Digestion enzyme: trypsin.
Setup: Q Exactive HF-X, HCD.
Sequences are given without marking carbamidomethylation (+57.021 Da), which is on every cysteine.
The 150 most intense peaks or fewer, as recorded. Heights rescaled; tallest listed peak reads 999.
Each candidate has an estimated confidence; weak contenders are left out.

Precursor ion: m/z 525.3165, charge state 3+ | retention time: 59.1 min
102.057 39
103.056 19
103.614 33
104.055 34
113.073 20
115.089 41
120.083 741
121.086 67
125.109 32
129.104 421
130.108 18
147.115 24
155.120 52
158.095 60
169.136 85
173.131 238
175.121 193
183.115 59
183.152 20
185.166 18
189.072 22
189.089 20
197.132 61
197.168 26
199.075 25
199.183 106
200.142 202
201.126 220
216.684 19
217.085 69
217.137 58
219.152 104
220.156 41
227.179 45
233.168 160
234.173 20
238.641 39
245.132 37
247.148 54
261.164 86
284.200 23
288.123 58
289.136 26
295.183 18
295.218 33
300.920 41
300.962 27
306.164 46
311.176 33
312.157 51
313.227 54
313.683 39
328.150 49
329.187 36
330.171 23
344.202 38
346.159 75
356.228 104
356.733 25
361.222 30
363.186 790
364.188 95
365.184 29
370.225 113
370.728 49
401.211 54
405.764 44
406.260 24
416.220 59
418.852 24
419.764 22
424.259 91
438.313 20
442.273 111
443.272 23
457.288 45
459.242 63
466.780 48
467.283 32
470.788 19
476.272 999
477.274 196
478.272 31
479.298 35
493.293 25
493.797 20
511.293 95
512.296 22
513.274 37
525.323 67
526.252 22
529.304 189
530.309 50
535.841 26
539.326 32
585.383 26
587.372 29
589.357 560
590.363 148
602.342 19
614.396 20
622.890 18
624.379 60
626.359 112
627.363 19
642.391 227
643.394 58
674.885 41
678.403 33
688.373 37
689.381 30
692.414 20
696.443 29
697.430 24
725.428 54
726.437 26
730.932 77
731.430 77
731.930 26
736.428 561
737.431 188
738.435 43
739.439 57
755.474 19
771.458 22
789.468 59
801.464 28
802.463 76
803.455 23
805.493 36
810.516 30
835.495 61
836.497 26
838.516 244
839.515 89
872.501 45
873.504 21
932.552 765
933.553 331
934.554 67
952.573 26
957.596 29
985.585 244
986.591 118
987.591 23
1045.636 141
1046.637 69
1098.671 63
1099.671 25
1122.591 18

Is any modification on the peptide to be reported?
The answer is no.

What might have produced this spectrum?
LSEAKLPVFLLGMR (secure, 99%)

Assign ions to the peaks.
175.121,y1
306.164,y2
363.186,y3
476.272,y4
238.641,y4^2
589.357,y5
295.183,y5^2
736.428,y6
835.495,y7
932.552,y8
466.780,y8^2
1045.636,y9
587.372,y10^2
622.890,y11^2
730.932,y13^2
201.126,b2
330.171,b3
401.211,b4
529.304,b5
642.391,b6
739.439,b7
370.225,b7^2
838.516,b8
419.764,b8^2
985.585,b9
493.293,b9^2
1098.671,b10
158.095,y1-17
289.136,y2-17
346.159,y3-17
459.242,y4-17
678.403,y12-18^2
183.115,b2-18
312.157,b3-18
511.293,b5-18
624.379,b6-18
361.222,b7-18^2
173.131,a2
614.396,a6
810.516,a8
957.596,a9
169.136,internal-PV-28
189.072,internal-GM
189.089,internal-SE-28
197.132,internal-PV
199.075,internal-SE-18
199.183,internal-LL-28
200.142,internal-AK
217.085,internal-SE
219.152,internal-VF-28
227.179,internal-LL
233.168,internal-FL-28
247.148,internal-VF
261.164,internal-FL
284.200,internal-LLG
288.123,internal-SEA
311.176,internal-EAK-18
313.227,internal-AKL
329.187,internal-EAK
344.202,internal-PVF
416.220,internal-SEAK
438.313,internal-KLPV
442.273,internal-EAKL
457.288,internal-LPVF
102.057,imm(E)
104.055,imm(M)
120.083,imm(F)
121.086,imm(F) 13C
220.156,internal-VF-28 13C
234.173,internal-FL-28 13C
364.188,y3 13C
370.728,b7^2 13C
467.283,y8^2 13C
477.274,y4 13C
493.797,b9^2 13C
512.296,b5-18 13C
530.309,b5 13C
590.363,y5 13C
643.394,b6 13C
731.430,y13^2 13C
731.930,y13^2 13C2
737.431,y6 13C
738.435,y6 13C2
836.497,y7 13C
839.515,b8 13C
933.553,y8 13C
934.554,y8 13C2
986.591,b9 13C
987.591,b9 13C2
1046.637,y9 13C
1099.671,b10 13C

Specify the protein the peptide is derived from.
Acetolactate synthase AlsS (CNY62_11360, A0A1D2LI52, Brochothrix thermosphacta), residues 206 to 219 (not unique: other genes encoding it, 1).

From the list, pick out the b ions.
b2, b3, b4, b5, b6, b7, b8, b9 and b10.

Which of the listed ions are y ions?
y1, y2, y3, y4, y5, y6, y7, y8, y9, y10, y11 and y13.